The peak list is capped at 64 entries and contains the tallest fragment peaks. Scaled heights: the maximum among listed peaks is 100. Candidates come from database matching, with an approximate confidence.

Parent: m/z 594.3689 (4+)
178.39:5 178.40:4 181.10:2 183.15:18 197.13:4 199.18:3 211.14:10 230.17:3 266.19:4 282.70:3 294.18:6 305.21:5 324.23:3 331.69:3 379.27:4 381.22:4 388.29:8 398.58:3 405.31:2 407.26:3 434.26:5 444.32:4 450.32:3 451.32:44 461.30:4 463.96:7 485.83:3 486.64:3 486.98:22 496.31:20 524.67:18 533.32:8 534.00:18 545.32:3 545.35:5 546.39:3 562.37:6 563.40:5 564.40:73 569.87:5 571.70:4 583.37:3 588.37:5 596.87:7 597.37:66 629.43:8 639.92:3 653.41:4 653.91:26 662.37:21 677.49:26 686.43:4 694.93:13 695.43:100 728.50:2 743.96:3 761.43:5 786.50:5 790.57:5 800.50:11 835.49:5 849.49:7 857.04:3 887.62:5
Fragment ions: y1 +K(+304.21) (451.32), y2 +L (564.40), y2^2+ (282.70), y3 +I (677.49), y4 +L (790.57), y5 +P (887.62), y5^2+ (444.32), y9^2+ (857.04), y9^3+ (571.70), b1 +(+304.21)-E (434.26), b2 +V (533.32), b3 +E (662.37), b4 +V (761.43), b5^2+ +K(+304.21) (597.37), b6^2+ +L (653.91), b9^2+ +T(+79.97)PL (849.49), y2-18 (546.39), y6-98^2+ (485.83), b5-18^2+ (588.37), b7-98^2+ (695.43), b8-98^2+ (743.96), b9-98^2+ (800.50), precursor-98^4+ (569.87), int. PL-28 (183.15), int. PL (211.14), int. PLI (324.23), tag ion (305.21)
Matches:
#1 (+304.21)-EVEVK(+304.21)LT(+79.97)PLILK(+304.21) (very high, 99%)
Chemical formula: C89[13C]21H192N17[15N]6O30P
Monoisotopic mass: 2373.4470 Da
Error: -0.2 ppm
Source protein: Delta(14)-sterol reductase LBR (LBR, Q14739)
Position in protein: 112-123
Residues the ladder does not order: none

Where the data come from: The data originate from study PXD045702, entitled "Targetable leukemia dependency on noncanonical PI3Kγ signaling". The biological material was derived from Homo sapiens. Recorded for this sample: extract: phosphopeptide enrichment (Fe-NTA). Protease: trypsin. Note that the data were acquired on Orbitrap Fusion Lumos with HCD fragmentation.